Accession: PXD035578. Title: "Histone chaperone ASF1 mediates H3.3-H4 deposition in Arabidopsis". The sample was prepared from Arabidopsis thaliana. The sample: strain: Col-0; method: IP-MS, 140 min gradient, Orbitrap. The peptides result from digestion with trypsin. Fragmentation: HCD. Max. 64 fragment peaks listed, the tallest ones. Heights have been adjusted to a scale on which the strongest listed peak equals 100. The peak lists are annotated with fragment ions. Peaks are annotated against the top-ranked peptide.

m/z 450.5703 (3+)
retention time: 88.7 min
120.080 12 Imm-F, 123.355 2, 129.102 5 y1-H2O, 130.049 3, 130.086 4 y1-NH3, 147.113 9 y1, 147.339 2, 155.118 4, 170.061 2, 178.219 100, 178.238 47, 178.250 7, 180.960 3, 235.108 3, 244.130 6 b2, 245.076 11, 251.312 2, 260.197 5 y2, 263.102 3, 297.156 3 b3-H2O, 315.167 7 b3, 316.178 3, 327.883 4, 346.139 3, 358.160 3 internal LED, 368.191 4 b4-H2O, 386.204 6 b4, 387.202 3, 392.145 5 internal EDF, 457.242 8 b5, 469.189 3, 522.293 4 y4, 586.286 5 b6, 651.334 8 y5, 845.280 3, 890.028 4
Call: KDAAAELEDFIK
Probability correct: 99%
Elemental formula: C60H96N14O21
Error: +1.2 ppm
Intensity explained: 30%
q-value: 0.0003
Measured neutral mass: 1348.689 Da